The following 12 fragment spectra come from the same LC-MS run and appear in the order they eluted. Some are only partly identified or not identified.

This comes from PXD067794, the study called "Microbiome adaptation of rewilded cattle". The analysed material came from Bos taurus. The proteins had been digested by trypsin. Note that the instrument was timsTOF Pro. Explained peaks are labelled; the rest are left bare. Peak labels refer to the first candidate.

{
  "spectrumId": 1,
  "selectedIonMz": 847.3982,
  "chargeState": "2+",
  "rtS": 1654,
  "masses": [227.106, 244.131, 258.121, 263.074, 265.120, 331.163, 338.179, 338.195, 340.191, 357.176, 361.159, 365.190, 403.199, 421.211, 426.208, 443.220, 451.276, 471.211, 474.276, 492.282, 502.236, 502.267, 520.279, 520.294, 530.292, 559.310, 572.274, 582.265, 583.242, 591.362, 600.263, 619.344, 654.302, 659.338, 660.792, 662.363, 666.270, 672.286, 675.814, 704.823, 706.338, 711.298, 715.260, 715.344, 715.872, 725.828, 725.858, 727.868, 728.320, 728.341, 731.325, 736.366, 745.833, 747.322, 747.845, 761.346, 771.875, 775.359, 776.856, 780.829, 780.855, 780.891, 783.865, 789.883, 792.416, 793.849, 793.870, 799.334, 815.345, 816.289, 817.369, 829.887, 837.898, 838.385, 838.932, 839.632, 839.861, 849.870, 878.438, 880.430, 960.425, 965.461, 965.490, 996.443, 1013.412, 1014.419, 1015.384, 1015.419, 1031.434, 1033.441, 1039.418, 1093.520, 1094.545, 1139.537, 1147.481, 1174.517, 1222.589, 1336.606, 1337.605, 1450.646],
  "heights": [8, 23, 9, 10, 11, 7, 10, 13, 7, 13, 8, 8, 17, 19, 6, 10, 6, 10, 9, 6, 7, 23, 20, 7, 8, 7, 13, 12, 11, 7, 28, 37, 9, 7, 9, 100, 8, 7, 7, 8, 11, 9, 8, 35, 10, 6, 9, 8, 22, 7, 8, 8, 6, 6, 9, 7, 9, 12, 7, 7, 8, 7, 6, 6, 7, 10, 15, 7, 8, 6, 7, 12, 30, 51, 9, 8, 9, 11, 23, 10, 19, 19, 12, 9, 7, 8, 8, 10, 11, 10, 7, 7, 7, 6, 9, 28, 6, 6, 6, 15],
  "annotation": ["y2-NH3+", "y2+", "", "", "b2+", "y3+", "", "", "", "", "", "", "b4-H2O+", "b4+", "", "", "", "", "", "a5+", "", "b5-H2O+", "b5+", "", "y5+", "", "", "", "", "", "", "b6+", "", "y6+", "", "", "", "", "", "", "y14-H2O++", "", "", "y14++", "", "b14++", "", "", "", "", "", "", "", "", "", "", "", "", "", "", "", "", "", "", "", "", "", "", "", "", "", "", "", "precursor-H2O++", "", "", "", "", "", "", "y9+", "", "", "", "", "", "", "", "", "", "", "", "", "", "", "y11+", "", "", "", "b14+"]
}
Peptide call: TYVGVVDGEDEKASPQ - 99%
PTMs: none
Precursor error: -1.4 ppm
Taxon: Bos taurus
Order taken from the database: T1-Y2, V3-G4, G8-D10, K12-A13, P15-Q16

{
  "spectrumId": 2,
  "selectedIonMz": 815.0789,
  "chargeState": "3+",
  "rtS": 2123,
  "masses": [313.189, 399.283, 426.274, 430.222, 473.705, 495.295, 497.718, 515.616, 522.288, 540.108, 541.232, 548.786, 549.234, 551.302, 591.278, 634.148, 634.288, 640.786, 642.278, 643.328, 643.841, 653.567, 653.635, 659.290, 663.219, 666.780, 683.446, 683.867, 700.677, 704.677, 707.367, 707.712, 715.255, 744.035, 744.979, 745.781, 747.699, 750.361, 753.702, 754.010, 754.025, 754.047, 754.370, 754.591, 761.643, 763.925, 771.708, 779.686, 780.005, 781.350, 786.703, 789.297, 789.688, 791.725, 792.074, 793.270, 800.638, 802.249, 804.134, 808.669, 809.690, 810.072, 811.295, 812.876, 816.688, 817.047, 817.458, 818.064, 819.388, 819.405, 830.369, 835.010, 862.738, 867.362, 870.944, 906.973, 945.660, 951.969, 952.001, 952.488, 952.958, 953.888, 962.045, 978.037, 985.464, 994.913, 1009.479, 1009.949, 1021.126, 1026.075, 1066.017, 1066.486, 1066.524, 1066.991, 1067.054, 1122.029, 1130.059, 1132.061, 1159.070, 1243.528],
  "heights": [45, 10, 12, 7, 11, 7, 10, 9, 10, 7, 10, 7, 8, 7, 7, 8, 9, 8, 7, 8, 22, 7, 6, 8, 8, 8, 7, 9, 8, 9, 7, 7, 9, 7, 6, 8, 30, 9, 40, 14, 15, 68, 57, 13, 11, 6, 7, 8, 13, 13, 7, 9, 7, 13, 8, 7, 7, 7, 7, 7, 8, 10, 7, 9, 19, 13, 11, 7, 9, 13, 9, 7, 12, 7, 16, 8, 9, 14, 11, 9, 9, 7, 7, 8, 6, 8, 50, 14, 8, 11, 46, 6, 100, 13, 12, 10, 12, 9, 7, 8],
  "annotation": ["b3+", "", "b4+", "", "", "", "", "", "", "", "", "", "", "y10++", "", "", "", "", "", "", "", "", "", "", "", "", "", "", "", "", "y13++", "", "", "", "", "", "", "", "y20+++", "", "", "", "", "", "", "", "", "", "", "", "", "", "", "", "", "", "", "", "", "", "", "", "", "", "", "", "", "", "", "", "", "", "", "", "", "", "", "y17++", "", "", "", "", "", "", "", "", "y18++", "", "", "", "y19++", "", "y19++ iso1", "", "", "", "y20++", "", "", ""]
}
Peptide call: AIQIS[Formyl]YNPDQPSKPNNIESATK - 30%; else AIQISYNPDQPS[Formyl]KPNNIESATK - 5%
Positional isomers that this scan does not fully resolve.

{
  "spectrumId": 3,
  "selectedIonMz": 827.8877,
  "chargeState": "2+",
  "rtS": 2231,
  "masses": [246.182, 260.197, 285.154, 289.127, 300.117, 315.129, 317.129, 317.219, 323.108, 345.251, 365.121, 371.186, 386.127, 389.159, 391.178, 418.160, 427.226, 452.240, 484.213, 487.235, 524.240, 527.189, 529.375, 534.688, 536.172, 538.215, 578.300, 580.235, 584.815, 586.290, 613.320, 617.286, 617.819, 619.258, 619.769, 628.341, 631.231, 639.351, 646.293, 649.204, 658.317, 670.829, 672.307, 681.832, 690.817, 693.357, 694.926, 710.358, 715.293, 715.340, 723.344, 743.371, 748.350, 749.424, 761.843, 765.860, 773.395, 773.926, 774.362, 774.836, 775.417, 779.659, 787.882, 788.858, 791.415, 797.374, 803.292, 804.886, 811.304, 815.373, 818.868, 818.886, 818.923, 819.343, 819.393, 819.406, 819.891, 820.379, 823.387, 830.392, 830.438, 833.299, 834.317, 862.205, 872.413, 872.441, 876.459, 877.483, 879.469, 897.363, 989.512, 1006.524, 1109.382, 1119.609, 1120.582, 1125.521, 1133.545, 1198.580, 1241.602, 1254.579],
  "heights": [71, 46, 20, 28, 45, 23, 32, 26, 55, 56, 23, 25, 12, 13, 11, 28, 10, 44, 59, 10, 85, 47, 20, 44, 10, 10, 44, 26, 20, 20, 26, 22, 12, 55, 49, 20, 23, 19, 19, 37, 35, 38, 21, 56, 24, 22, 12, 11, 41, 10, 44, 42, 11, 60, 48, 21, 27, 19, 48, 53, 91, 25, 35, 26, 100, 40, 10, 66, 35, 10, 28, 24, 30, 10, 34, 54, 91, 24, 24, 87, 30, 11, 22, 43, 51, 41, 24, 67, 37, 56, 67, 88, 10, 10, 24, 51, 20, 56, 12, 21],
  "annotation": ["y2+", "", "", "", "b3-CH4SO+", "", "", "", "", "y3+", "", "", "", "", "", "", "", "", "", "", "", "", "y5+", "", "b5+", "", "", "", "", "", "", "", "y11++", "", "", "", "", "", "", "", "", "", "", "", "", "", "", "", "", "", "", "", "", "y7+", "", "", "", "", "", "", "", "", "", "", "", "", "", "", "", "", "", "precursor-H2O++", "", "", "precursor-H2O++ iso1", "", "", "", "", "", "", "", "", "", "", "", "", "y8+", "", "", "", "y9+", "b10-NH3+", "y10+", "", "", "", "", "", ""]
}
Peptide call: EM[Oxidation]SGDLEQGM[Dioxidation]LAVVK - 40%

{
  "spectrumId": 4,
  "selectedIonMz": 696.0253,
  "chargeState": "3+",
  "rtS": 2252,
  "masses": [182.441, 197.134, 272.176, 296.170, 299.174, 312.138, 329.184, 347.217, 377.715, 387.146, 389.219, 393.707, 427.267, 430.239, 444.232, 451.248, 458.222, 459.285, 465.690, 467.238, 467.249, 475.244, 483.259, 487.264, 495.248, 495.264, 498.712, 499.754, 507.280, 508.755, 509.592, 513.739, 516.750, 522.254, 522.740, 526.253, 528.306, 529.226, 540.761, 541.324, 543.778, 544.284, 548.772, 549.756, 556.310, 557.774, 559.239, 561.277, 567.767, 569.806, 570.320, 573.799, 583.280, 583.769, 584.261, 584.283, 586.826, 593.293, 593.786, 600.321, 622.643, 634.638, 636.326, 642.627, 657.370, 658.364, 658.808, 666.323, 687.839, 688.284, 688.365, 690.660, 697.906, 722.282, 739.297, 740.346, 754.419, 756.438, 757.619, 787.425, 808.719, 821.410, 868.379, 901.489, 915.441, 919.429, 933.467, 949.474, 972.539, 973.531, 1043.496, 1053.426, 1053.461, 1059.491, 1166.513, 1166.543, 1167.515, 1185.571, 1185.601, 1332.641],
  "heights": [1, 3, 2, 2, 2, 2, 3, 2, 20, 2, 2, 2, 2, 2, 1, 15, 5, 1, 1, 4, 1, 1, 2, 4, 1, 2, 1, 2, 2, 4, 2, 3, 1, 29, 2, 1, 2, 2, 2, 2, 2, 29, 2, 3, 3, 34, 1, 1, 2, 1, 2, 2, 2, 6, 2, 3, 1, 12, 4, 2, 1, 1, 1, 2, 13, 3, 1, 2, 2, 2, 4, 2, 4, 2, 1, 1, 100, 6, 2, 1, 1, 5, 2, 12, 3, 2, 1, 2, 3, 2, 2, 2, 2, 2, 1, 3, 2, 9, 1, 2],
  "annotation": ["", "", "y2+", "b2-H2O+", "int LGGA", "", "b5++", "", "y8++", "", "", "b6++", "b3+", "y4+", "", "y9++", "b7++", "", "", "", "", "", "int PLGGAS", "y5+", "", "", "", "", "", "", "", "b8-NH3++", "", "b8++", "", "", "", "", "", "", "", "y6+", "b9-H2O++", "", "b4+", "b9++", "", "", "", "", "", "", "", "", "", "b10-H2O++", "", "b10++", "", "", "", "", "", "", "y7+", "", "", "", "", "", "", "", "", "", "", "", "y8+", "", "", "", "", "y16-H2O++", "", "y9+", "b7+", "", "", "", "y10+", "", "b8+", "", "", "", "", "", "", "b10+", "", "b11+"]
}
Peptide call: K[Carbamidomethyl]QLETEEQAAFPLGGASPR - 40%; else [Carbamidomethyl]-KQLETEEQAAFPLGGASPR - 35%
Positional isomers that this scan does not fully resolve.

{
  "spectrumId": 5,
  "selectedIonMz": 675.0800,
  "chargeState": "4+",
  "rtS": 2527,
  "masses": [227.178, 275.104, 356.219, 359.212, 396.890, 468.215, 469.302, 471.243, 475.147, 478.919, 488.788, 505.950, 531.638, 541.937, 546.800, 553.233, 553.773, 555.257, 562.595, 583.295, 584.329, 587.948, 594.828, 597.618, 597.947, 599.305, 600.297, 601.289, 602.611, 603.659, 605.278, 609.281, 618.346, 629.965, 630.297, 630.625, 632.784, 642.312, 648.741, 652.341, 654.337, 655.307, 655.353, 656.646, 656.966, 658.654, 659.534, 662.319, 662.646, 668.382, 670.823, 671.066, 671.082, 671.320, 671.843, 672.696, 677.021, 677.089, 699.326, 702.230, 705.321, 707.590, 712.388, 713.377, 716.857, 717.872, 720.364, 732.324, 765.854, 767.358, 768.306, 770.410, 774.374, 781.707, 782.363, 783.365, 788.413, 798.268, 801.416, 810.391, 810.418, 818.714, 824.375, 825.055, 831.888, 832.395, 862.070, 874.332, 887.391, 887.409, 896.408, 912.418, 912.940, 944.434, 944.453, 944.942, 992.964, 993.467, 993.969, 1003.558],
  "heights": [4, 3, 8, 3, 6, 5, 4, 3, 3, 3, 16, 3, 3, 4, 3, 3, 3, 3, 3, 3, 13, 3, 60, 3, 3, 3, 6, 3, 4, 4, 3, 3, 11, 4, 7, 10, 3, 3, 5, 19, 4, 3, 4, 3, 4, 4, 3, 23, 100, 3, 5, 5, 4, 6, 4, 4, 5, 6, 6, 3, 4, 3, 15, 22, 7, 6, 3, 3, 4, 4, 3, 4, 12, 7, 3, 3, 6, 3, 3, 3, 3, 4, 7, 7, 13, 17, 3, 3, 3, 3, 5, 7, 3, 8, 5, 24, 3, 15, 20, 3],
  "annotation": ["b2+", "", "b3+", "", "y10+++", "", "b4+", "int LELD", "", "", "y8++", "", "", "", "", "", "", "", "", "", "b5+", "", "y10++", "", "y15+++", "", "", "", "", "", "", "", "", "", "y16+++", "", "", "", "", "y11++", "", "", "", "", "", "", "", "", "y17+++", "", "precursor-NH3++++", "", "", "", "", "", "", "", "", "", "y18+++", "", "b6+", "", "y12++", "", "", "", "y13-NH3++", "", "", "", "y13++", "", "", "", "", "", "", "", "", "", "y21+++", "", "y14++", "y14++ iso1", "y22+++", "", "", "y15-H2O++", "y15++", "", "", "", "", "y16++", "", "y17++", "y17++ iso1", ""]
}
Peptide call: LLELDQPPQ[Deamidated]DDEDPDSPKRVSFR - 98%
PTMs: deamidation on Q9
Precursor error: -0.8 ppm
Taxon: Bos taurus
Order taken from the database: P14-D15, S16-R23

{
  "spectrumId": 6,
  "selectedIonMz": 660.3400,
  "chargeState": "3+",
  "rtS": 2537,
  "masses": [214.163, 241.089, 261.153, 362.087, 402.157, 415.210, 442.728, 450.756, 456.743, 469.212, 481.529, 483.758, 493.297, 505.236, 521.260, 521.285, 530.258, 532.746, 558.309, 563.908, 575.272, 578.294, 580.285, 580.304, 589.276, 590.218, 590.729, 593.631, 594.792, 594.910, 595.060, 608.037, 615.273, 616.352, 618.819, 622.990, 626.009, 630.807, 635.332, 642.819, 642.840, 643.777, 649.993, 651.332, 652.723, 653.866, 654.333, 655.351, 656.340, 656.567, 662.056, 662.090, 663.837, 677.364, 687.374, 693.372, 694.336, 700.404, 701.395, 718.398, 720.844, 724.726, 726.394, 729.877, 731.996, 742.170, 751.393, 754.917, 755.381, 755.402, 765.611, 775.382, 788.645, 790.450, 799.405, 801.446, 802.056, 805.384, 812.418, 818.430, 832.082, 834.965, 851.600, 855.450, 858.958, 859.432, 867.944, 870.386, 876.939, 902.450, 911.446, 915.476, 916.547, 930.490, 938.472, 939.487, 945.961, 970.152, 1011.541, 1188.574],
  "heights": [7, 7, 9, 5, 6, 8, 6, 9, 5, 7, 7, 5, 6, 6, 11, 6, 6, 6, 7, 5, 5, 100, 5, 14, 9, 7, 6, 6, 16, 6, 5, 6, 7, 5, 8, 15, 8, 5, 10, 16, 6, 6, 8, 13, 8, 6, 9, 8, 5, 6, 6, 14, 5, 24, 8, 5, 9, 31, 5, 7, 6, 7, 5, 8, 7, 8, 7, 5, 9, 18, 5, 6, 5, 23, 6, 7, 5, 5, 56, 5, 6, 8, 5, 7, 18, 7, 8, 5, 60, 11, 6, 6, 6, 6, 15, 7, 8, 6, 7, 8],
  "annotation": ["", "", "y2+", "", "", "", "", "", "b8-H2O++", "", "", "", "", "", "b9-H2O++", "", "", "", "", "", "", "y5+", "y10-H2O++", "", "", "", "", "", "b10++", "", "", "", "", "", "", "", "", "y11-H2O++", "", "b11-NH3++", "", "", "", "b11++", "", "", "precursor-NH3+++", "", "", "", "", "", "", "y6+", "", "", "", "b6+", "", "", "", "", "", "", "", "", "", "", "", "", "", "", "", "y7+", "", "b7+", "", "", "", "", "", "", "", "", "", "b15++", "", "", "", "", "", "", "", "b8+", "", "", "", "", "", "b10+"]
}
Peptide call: LRSETITEEELVGLM[Oxidation]NK with an M+1 precursor - 90%
PTMs: oxidation on M15
Taxon: Bos taurus
Order taken from the database: L1-I6, G13-M15, N16-K17

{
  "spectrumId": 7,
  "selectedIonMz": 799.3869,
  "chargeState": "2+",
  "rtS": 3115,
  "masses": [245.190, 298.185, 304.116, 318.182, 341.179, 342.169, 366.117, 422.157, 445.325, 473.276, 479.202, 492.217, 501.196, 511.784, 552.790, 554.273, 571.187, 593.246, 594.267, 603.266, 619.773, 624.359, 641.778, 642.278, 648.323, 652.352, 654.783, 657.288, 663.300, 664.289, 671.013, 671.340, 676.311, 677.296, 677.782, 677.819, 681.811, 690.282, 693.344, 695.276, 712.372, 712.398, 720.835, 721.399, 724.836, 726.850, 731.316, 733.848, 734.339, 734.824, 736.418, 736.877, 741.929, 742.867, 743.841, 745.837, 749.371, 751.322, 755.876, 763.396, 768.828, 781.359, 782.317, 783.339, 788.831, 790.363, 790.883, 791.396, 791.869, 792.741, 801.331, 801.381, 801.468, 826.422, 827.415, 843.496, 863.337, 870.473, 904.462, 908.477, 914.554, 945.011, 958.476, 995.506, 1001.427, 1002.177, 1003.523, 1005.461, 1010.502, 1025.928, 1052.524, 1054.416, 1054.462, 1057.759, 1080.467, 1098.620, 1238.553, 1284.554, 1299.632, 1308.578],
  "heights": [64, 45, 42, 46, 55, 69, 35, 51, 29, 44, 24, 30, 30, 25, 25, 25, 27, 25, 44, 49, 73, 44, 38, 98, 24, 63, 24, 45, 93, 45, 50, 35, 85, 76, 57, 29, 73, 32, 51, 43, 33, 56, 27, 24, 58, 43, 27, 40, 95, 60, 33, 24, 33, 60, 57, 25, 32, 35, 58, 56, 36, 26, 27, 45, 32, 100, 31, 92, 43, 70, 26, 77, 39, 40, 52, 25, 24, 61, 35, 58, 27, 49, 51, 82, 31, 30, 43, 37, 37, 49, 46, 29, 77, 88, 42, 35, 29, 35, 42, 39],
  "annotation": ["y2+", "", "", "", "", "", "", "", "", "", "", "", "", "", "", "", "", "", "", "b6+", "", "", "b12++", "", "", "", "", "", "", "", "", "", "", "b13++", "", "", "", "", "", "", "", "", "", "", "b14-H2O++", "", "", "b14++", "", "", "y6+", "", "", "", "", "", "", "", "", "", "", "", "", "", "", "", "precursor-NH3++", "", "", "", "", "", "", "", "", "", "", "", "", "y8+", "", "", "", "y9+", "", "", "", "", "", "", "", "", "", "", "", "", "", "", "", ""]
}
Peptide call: DIASDTSGDYEKALL - 35%

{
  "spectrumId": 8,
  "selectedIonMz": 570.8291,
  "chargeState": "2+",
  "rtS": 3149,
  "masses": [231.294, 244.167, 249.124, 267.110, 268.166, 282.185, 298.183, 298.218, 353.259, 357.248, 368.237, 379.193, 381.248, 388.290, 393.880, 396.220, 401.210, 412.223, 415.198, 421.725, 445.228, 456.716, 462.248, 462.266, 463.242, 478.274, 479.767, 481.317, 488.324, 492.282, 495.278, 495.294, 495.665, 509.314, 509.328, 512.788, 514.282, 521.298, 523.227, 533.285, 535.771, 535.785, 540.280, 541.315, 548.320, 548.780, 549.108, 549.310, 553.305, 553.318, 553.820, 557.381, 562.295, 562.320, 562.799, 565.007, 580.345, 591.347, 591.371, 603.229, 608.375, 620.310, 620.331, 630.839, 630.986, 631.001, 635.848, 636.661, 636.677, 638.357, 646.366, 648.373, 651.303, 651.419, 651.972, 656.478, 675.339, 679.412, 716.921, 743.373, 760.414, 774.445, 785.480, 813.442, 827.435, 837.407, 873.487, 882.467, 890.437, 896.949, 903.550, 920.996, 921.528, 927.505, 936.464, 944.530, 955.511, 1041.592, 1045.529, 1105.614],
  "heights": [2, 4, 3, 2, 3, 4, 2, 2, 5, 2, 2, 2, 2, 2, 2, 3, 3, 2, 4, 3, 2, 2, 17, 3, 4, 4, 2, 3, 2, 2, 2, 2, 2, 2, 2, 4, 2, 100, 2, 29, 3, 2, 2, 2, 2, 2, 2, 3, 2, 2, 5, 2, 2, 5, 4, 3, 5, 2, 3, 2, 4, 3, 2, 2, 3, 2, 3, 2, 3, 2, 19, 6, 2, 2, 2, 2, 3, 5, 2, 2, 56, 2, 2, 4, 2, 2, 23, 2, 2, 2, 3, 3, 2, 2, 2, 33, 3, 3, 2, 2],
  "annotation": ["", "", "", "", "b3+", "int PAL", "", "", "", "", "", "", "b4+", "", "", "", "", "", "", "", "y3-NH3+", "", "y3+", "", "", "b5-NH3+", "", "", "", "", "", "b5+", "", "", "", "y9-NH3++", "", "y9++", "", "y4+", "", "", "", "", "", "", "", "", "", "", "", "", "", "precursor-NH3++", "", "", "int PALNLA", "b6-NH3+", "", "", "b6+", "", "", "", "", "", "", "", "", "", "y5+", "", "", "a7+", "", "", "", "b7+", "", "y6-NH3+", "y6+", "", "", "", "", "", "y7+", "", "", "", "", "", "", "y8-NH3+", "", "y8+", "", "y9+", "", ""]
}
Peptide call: VPALNLAPW[Trp->Kynurenin]R - 85%
PTMs: oxidation to kynurenine on W9
Precursor error: -1.3 ppm
Taxon: Bos taurus
Order taken from the database: P8-R10

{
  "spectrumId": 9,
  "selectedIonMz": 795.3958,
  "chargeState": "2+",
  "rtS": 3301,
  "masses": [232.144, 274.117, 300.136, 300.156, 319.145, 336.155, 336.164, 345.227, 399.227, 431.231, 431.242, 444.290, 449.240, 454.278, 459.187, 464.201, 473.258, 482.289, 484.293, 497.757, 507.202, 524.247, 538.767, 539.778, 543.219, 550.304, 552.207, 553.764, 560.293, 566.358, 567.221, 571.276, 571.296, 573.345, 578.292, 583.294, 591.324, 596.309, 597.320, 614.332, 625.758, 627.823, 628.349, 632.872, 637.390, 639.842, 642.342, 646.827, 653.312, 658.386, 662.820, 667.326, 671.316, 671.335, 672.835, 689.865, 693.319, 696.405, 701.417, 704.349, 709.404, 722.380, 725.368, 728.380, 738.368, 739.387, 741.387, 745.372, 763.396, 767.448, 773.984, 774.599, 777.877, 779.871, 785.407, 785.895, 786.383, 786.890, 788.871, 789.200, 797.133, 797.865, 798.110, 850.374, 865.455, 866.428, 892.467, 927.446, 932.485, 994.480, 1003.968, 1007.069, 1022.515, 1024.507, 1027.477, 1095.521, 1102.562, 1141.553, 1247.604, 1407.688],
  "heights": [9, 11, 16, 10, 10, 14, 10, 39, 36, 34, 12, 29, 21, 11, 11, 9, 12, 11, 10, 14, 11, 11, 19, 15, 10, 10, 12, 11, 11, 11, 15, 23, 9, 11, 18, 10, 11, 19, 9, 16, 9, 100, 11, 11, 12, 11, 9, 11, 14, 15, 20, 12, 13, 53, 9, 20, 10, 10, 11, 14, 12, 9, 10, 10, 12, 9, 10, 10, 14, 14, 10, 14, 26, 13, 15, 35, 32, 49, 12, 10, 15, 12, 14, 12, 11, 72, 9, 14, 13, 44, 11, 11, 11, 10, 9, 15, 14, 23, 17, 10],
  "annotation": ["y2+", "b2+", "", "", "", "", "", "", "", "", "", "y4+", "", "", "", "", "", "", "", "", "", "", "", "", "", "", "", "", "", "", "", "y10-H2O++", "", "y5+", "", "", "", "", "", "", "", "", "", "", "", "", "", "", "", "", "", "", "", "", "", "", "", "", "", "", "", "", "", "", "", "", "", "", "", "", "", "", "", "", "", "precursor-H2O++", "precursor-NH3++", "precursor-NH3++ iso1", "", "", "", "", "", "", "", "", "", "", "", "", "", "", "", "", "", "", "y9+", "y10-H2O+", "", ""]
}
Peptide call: SWRGEEDRELVGR with an M+1 precursor - 35%

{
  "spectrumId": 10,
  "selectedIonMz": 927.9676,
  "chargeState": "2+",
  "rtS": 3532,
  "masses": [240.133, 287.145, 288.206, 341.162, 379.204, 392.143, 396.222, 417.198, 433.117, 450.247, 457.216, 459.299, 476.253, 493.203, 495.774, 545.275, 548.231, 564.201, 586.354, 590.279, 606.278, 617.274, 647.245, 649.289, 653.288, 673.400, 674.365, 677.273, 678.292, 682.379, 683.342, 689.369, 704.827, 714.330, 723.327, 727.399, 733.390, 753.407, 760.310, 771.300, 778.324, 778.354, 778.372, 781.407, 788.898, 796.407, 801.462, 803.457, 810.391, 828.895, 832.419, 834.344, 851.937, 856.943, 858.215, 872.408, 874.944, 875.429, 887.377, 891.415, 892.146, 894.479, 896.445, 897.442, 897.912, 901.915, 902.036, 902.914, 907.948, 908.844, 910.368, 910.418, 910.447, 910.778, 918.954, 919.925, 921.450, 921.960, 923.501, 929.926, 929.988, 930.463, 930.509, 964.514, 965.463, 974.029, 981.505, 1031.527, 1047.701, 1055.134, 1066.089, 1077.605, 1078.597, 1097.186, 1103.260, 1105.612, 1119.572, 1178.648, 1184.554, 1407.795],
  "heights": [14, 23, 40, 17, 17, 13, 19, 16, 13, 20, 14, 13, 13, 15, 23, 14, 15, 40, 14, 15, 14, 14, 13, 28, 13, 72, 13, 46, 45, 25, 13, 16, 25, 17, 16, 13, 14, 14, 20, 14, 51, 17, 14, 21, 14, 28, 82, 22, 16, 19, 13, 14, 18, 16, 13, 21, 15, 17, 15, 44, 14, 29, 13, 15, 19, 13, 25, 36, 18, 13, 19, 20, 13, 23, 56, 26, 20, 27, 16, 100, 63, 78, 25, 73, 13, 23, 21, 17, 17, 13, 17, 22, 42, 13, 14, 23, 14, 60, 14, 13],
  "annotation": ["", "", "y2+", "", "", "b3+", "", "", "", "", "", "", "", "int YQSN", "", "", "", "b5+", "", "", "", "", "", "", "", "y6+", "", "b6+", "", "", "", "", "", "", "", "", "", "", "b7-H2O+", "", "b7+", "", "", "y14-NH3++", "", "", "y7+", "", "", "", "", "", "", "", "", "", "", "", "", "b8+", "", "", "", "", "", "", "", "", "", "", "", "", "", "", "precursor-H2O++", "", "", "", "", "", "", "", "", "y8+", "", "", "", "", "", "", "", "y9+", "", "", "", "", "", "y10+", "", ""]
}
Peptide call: FQ[Deamidated]DGDLTLYQSNAILR - 98%
PTMs: deamidation on Q2
Precursor error: +2.5 ppm
Order taken from the database: F1-D3, G4-D5, S11-I14, L15-R16

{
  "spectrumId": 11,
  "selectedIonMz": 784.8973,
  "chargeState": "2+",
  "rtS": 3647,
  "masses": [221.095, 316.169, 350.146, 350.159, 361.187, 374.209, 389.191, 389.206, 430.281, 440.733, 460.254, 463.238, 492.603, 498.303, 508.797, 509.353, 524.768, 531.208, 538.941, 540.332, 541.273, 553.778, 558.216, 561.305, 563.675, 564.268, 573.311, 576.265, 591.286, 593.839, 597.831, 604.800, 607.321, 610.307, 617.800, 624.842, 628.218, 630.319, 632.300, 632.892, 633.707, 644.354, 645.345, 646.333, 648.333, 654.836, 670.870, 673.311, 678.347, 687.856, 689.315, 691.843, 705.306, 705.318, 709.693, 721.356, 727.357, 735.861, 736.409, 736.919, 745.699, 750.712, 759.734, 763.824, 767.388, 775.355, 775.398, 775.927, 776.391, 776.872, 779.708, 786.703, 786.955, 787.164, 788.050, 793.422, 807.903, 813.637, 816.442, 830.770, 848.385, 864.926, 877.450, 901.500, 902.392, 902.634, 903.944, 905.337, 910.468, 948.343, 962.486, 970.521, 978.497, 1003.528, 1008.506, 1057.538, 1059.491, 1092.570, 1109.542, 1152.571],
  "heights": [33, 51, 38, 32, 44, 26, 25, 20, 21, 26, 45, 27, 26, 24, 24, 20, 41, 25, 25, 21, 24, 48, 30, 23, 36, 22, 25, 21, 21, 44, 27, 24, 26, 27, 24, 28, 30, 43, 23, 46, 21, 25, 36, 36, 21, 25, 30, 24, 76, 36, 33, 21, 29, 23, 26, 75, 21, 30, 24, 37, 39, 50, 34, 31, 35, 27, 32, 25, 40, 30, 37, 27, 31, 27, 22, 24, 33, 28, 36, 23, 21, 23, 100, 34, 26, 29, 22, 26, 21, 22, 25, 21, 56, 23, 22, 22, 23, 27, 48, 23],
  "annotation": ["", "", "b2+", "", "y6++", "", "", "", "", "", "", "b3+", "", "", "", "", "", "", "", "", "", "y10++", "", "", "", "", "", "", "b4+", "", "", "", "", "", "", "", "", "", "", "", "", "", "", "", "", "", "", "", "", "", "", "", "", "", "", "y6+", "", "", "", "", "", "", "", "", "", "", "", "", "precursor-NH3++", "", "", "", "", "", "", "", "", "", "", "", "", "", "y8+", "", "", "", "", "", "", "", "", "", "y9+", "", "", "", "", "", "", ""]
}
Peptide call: FW[Oxidation]LQTGVDGFQVR - 35%

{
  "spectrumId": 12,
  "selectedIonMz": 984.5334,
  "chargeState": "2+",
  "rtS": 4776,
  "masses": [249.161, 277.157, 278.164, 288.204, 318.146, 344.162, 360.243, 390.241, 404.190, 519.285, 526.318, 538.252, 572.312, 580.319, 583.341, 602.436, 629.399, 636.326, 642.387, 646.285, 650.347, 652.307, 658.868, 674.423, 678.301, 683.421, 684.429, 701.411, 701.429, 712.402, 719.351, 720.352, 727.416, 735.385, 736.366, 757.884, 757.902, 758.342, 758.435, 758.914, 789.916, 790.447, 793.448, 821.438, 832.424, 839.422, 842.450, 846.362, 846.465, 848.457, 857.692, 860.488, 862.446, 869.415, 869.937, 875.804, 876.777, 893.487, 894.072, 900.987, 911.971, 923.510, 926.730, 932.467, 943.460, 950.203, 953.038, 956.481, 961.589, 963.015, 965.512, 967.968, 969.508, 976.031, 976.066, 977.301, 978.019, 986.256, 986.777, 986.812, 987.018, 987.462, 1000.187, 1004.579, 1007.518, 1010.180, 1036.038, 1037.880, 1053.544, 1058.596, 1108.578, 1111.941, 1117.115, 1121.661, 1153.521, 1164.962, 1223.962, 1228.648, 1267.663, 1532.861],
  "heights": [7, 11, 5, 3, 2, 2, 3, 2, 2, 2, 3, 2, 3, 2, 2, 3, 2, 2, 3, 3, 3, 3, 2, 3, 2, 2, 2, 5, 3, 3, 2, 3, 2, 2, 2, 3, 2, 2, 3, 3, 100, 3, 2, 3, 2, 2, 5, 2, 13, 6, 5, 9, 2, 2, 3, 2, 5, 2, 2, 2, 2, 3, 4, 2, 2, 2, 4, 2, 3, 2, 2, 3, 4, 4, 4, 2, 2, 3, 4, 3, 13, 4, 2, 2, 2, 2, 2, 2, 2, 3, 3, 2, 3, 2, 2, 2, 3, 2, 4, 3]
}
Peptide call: unknown